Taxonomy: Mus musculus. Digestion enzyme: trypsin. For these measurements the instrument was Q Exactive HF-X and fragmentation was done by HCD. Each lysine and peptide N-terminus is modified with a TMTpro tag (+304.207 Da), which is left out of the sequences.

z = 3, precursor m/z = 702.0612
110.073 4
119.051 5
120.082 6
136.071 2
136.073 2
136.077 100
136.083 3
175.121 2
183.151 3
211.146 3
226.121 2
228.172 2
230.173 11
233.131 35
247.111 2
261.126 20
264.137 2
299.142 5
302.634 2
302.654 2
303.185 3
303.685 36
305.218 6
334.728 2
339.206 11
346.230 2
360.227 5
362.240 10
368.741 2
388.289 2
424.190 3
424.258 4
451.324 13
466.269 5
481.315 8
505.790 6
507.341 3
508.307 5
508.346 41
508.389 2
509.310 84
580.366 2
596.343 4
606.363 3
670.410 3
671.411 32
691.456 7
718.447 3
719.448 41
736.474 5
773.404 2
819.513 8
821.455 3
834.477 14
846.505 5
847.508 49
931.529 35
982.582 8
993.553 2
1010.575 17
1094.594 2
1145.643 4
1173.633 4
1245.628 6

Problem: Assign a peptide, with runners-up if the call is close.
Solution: GFPLQYYPYYGK
Match confidence: 0.99
Competing matches: n/a

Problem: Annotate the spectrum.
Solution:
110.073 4 ?
119.051 5 ?
120.082 6 F immonium
136.071 2 ?
136.073 2 ?
136.077 100 Y immonium
136.083 3 ?
175.121 2 ?
183.151 3 int(PL-CO)
211.146 3 int(PL)
226.121 2 ?
228.172 2 ?
230.173 11 ?
233.131 35 int(YP-CO)
247.111 2 ?
261.126 20 int(YP)
264.137 2 ?
299.142 5 ?
302.634 2 ?
302.654 2 ?
303.185 3 ?
303.685 36 ?
305.218 6 cleaved tag
334.728 2 ?
339.206 11 int(PLQ)
346.230 2 ?
360.227 5 ?
362.240 10 b1
368.741 2 ?
388.289 2 ?
424.190 3 int(YYP)
424.258 4 ?
451.324 13 y1
466.269 5 y5^2
481.315 8 a2
505.790 6 ?
507.341 3 ?
508.307 5 ?
508.346 41 y2
508.389 2 ?
509.310 84 b2
580.366 2 ?
596.343 4 ?
606.363 3 b3
670.410 3 ?
671.411 32 y3
691.456 7 a4
718.447 3 ?
719.448 41 b4
736.474 5 ?
773.404 2 ?
819.513 8 a5
821.455 3 ?
834.477 14 y4
846.505 5 ?
847.508 49 b5
931.529 35 y5
982.582 8 a6
993.553 2 b6-NH3
1010.575 17 b6
1094.594 2 y6
1145.643 4 a7
1173.633 4 b7
1245.628 6 ?